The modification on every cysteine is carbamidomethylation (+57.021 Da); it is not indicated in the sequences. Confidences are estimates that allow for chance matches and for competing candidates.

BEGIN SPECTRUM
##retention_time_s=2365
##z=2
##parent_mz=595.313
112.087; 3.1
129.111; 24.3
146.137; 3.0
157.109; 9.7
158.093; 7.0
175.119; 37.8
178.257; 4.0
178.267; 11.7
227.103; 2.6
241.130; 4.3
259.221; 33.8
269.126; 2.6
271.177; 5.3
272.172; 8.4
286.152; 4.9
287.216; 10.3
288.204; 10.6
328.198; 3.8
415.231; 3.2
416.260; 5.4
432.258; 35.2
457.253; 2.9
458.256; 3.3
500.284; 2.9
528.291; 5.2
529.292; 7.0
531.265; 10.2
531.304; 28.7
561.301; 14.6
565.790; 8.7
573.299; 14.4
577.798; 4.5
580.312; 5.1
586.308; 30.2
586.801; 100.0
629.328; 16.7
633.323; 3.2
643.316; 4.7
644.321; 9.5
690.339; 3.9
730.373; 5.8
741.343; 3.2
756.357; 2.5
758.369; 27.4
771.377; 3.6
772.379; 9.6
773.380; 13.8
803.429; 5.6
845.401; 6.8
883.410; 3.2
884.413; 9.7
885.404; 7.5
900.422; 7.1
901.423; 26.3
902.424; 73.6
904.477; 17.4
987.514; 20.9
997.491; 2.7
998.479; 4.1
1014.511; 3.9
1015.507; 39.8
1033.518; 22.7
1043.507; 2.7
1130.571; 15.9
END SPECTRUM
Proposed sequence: RETLEESGIR (prob. 99%)
Modifications: none | Formula: C48H84N16O19 | Theoretical neutral mass: 1188.6099 Da | Species: Rhizobium etli | Neutral mass: 1188.611 Da | Residues whose order the peaks leave open: none
Assignments: 586.801 -> precursor-NH3²⁺ | 902.424 -> b8 | 1015.507 -> b9 | 175.119 -> y1 | 432.258 -> y4 | 586.308 -> precursor-H2O²⁺ | 758.369 -> b6 | 1033.518 -> y9 | 987.514 -> a9 | 904.477 -> y8 | 629.328 -> b5 | 561.301 -> y5 | 288.204 -> y2 | 157.109 -> y1-H2O | 884.413 -> b8-H2O | 885.404 -> b8-NH3 | 158.093 -> y1-NH3 | 845.401 -> b7 | 730.373 -> a6 | 803.429 -> y7 | 271.177 -> y2-NH3 | 286.152 -> b2 | 998.479 -> b9-NH3 | 690.339 -> y6 | 328.198 -> y3-NH3 | 415.231 -> y4-NH3 | 741.343 -> b6-NH3 | 112.087 -> imm R-NH3 | 500.284 -> b4 | 997.491 -> b9-H2O | 269.126 -> b2-NH3

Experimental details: Sampled organism(s): Rhizobium etli CFN 42. Sample details: strain: CFN42; material: free-living cells; setting: free-living culture; time: 6 h growth; medium: minimal medium with ammonium chloride and succinate. The proteins were cleaved with trypsin. How were the spectra acquired? On LTQ, using HCD.